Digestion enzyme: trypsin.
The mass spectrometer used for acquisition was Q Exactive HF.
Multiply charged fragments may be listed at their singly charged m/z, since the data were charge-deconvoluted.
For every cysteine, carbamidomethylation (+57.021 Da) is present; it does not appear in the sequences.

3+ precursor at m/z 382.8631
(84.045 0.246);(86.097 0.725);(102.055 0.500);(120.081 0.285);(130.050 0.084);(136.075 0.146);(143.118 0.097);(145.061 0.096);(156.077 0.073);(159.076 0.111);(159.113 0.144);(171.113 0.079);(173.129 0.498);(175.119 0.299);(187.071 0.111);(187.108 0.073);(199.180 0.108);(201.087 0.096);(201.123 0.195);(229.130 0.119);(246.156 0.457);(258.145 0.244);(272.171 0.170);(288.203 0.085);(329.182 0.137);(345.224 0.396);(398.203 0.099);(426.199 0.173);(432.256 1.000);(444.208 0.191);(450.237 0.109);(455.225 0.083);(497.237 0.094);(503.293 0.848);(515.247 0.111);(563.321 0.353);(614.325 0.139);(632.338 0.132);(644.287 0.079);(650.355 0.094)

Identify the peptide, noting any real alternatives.
SGLADAEASVAR, probability 99%

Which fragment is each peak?
y1 at 175.119, y2 at 246.156, y3 at 345.224, y4 at 432.256, y5 at 503.293, y6 at 632.338, b2 at 145.061, b3 at 258.145, b4 at 329.182, b5 at 444.208, b6 at 515.247, b7 at 644.287, y2-NH3 at 229.130, y6-H2O at 614.325, b5-H2O at 426.199, b6-H2O at 497.237, int. GL-CO at 143.118, int. AS at 159.076, int. SV-CO at 159.113, int. GL at 171.113, int. AD at 187.071, int. SV at 187.108, int. AE at 201.087, imm(E-H2O) at 84.045, imm(L/I) at 86.097, imm(E) at 102.055

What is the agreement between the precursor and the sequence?
-0.2 ppm, based on a calculated m/z of 382.8632.